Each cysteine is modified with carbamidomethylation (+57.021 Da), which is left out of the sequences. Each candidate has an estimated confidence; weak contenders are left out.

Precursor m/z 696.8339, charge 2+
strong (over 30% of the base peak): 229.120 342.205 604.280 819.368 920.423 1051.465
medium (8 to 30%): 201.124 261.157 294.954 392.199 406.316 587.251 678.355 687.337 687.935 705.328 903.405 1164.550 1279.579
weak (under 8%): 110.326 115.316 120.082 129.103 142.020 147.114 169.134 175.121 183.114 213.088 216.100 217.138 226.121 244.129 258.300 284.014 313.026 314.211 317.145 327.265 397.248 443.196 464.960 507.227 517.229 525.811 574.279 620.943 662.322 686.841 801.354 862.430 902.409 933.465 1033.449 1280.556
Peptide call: IDLMTNTPDMNK (99%)
PTMs: none
Elemental formula: C57H97N15O21S2
Calculated mass: 1391.6425 Da
Precursor error: +7.7 ppm
Bonds covered: 11 of 11
Taxon: Homo sapiens
Observed mass: 1391.653 Da
Annotated peaks:
y1-H2O 129.10
y1 147.11
a2 201.12
int PD 213.09
int TN 216.10
b2 229.12
y2-NH3 244.13
y2 261.16
a3 314.21
int TNT 317.15
b3 342.21
y3 392.20
y4 507.23
y9-H2O++ 517.23
y5-NH3 587.25
y5 604.28
y6 705.33
y7-H2O 801.35
y7 819.37
y8-H2O 902.41
y8-NH3 903.41
y8 920.42
y9-H2O 1033.45
y9 1051.47
y10 1164.55
y11 1279.58

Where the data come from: Taxon: Homo sapiens. These are HCD spectra.